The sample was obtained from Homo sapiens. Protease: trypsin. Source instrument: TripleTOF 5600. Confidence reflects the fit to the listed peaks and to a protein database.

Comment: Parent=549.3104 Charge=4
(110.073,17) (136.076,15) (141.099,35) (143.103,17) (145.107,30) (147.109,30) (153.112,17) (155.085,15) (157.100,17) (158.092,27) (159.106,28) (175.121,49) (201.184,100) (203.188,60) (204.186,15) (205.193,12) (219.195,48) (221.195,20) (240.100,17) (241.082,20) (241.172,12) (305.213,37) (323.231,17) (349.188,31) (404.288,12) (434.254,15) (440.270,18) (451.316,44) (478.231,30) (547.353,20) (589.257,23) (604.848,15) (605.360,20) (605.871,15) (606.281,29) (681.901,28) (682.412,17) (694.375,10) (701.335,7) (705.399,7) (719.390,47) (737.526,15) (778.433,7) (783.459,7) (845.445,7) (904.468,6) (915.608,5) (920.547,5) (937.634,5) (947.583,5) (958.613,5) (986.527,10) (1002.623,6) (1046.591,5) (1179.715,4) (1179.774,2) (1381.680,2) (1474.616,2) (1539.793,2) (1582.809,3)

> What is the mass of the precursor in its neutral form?
2193.212 Da, which is the difference m/z − 1.00728 multiplied by 4.

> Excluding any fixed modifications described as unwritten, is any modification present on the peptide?
Yes, this peptide carries an iTRAQ 8-plex tag on the N-terminus and an iTRAQ 8-plex tag on K1.

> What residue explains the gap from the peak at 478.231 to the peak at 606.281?
Delta = 128.050; match: glutamine (Q) (residue mass 128.059).

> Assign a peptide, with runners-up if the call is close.
- (itraq8)-K(itraq8)VEQDPGLLQESSR, firm

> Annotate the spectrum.
y1-17 (158.092), y1 (175.121), y3 (349.188), y4 (478.231), b4(2+) (547.353), y5-17 (589.257), y5 (606.281), b7(2+) (681.901), y6 (719.390), b1 (737.526), a3 (937.634), y9 (986.527)

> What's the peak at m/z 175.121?
The peak at m/z 175.121 is y1: the last residue (R), charge 1+.

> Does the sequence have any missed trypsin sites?
Yes: after K1 (1 in all).